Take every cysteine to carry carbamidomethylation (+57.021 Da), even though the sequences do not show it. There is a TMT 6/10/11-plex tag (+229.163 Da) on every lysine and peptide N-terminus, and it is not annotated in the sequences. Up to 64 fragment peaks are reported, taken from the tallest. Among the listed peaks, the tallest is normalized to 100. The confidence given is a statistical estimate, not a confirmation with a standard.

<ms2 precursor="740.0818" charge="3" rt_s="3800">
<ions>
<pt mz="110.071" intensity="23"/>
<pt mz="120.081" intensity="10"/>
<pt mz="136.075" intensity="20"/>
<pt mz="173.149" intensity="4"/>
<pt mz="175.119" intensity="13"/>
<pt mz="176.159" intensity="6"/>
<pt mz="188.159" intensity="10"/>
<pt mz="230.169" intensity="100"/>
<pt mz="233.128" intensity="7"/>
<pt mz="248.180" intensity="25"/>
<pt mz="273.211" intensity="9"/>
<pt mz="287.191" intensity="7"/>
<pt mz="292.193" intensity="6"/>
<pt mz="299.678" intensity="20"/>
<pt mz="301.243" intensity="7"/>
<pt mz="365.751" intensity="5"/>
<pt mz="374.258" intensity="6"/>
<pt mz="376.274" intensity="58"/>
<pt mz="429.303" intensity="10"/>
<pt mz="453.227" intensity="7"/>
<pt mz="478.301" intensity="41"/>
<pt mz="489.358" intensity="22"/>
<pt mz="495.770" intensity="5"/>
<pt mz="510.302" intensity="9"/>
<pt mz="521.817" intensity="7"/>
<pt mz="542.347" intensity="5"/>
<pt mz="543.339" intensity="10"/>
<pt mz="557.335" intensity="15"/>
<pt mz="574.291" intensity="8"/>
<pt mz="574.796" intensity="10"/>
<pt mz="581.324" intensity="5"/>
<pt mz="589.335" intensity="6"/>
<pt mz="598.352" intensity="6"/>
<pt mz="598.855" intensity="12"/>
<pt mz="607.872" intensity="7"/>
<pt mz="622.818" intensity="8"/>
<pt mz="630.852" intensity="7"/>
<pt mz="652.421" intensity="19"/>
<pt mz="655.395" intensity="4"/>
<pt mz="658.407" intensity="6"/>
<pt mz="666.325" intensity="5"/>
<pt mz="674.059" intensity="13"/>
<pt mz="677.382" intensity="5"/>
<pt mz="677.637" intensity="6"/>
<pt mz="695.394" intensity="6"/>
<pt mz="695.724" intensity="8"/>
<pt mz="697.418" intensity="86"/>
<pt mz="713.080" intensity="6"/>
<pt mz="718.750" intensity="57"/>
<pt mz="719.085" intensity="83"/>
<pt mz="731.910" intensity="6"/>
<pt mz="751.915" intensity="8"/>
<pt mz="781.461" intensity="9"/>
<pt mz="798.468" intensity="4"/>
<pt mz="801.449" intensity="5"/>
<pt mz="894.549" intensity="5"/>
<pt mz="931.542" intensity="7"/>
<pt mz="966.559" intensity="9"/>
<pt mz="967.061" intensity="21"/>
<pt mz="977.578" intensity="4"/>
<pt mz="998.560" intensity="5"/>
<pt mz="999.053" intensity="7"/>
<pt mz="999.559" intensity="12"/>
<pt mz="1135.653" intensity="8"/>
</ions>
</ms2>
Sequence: GM(ox)LKDSAM(ox)LEYLK
Probability correct: 99%
Mods: oxidation on M2 and oxidation on M8; Theoretical neutral mass: 2217.2357 Da; Precursor mass error: -5.5 ppm; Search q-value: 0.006; Protein: Ezrin (Ezr, P26040); Organism: Mus musculus; Order taken from the database: M2-D5, S6-A7
Annotated peaks: [(230.17, "cleaved tag"), (719.09, "prec-64^3+ isotope"), (376.27, "y1"), (718.75, "prec-64^3+"), (489.36, "y2"), (136.08, "Imm-Y"), (652.42, "y3"), (781.46, "y4"), (510.30, "b5^2+"), (1135.65, "y8-64"), (287.19, "b1"), (589.34, "b7^2+"), (894.55, "y5"), (977.58, "y6-64")]

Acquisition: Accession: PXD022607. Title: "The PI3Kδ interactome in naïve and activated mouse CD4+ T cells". Taxonomy: Mus musculus. Conditions of this sample: material: CD4+ T cell blasts; extract: streptavidin affinity purification; mixed: p110δ-AviTag vs control pull-down, unstimulated vs TCR-stimulated. Cleavage enzyme: trypsin. Instrument: Q Exactive Plus; fragmentation: HCD.